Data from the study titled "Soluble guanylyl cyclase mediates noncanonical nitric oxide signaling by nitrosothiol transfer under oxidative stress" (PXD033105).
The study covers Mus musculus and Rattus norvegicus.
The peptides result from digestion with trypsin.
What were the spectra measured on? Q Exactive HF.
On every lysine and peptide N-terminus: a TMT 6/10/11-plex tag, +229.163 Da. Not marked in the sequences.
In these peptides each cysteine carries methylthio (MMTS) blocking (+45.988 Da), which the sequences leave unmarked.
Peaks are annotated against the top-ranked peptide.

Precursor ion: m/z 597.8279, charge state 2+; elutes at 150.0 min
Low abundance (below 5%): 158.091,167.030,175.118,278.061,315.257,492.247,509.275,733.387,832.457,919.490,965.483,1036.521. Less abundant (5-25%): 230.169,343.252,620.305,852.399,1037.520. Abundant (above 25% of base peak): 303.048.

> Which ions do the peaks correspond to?
230.169 = intact tag | 343.252 = b1 | 852.399 = y7 | 620.305 = b3 | 175.118 = y1 | 315.257 = a1 | 492.247 = b2 | 158.091 = y1-NH3 | 733.387 = b4 | 832.457 = b5 | 919.490 = b6

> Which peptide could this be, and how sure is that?
ICQIVSTR
Chance of being right: 99%
Close rivals: -

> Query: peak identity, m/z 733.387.
At m/z 733.387: b4, corresponding to the first 4 residues (ICQI), charge 1+.